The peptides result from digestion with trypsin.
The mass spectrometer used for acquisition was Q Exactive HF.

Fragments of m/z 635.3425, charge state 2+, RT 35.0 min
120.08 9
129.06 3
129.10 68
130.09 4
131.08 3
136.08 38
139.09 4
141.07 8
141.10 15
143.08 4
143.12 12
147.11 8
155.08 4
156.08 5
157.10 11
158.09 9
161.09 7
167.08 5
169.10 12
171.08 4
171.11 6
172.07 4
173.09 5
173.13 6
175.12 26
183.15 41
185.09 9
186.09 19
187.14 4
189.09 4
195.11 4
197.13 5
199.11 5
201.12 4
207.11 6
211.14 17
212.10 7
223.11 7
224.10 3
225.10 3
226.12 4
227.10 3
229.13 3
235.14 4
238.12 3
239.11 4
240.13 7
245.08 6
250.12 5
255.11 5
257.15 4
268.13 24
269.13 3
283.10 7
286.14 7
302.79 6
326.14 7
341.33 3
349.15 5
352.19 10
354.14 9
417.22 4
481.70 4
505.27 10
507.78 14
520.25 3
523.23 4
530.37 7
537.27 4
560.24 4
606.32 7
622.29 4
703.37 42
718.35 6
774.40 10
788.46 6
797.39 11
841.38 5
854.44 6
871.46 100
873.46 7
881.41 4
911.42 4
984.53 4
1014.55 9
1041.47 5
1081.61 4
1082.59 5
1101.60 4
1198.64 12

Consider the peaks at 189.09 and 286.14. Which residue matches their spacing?
Between the peaks lies a gap of 97.05, matching proline (P), for which the residue mass is 97.05.

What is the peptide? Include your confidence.
TSPLPAPTSTAAR
Confidence in the match: very high

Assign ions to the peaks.
871.46 [y9+]; 703.37 [y7+]; 175.12 [y1+]; 268.13 [b3-H2O+]; 352.19 [y7++]; 505.27 [y5+]; 774.40 [y8+]; 158.09 [y1-NH3+]; 286.14 [b3+]; 161.09 [a2+]; 606.32 [y6+]; 854.44 [y9-NH3+]; 984.53 [y10+]; 171.08 [b2-H2O+]; 189.09 [b2+]; 1081.61 [y11+]; 229.13 [y2-NH3+]

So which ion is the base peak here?
What appears at m/z 871.46 is y9+, namely the last 9 residues (PAPTSTAAR), charge 1+.

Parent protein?
Eukaryotic translation initiation factor 4 gamma (IFM46972_02545, A0A8H3RKZ2, Aspergillus udagawae), residues 35 to 47; it is shared, with other genes numbering 5.

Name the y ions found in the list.
y1, y5, y6, y7, y8, y9, y10 and y11.

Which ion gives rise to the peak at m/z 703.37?
The peak at m/z 703.37 belongs to y7+, i.e. the last 7 residues (PTSTAAR), charge 1+.